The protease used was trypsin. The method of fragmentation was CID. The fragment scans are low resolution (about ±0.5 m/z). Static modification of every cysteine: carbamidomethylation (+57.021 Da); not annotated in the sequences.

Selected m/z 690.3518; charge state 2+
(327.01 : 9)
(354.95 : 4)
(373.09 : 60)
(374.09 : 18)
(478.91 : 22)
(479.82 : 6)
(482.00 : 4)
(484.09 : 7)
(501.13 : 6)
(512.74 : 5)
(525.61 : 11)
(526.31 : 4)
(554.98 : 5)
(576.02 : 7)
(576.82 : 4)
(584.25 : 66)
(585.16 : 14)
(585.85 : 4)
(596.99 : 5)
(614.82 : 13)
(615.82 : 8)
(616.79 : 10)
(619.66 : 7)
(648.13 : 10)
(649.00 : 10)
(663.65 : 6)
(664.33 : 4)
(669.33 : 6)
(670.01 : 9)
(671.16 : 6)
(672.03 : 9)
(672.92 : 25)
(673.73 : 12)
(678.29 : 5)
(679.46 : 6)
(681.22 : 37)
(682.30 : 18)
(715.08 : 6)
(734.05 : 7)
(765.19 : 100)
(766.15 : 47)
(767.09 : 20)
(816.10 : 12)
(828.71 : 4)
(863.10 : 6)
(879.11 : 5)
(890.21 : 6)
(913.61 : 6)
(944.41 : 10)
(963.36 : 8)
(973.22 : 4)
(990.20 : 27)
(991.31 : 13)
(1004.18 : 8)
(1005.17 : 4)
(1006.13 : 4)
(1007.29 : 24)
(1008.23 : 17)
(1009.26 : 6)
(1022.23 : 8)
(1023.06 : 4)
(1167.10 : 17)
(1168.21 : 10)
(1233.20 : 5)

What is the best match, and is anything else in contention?
LVYNNQFQPEK (99%)

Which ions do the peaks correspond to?
584.25 y9++, 373.09 y3, 681.22 precursor-H2O++, 990.20 b8-NH3, 1007.29 b8, 374.09 y3 isotope, 1008.23 b8 isotope, 991.31 b8-NH3 isotope, 648.13 y5, 1004.18 y8, 484.09 y4-NH3, 890.21 y7, 715.08 b6-NH3, 501.13 y4, 879.11 b7, 1005.17 y8 isotope, 354.95 y3-H2O